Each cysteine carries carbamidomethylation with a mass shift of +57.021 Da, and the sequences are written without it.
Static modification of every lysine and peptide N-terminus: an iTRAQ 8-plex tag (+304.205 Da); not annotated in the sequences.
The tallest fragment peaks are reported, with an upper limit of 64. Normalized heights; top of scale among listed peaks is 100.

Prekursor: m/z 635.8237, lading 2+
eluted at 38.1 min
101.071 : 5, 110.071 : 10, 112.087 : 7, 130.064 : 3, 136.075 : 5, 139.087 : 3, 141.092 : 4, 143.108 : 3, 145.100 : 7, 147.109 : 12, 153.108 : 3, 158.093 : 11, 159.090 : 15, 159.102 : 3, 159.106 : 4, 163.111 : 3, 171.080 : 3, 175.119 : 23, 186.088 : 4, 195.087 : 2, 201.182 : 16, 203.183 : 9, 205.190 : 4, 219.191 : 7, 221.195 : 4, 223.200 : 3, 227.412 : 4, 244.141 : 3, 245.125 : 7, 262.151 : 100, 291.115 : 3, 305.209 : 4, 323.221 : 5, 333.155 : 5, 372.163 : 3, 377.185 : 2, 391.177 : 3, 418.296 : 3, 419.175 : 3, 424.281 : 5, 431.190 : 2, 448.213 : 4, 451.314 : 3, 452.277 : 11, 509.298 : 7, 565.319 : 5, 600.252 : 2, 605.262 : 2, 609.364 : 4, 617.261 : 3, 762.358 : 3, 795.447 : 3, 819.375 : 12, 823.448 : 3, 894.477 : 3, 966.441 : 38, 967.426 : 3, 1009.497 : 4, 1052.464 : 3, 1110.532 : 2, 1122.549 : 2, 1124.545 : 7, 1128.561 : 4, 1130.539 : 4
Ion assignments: y1 +R 175.12, y2 +S 262.15, y3 +D 377.19, y4 +A 448.21, y6 +QW 762.36, y7 +G 819.38, b1 +F 452.28, b2 +G 509.30, b4 +QW 823.45, b5 +A 894.48, b6 +D 1009.50, y1-NH3 158.09, y2-H2O 244.14, y2-NH3 245.13, y4-NH3 431.19, y5-NH3 617.26, a1 424.28, a3 609.36, a4 795.45, internal GQ 186.09, internal GQW 372.16, imm(Q) 101.07, imm(R-NH3) 112.09, imm(W) 159.09
Call: FGQWADSR
Confidence: 0.99
PTMs: only the fixed ones
Monoisotopic mass: 1269.6409 Da
Mass error: -6.3 ppm
Share of listed intensity explained: 53%
Cleavages seen: 6 of 7
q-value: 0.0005

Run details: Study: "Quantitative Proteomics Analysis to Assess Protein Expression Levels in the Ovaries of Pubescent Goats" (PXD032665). Sample organism: Capra hircus. Sample details: strain: Anhui white goat; material: ovary; itraq mix: prepubertal and pubertal ovaries. The peptides result from digestion with trypsin. Data were collected on Q Exactive HF.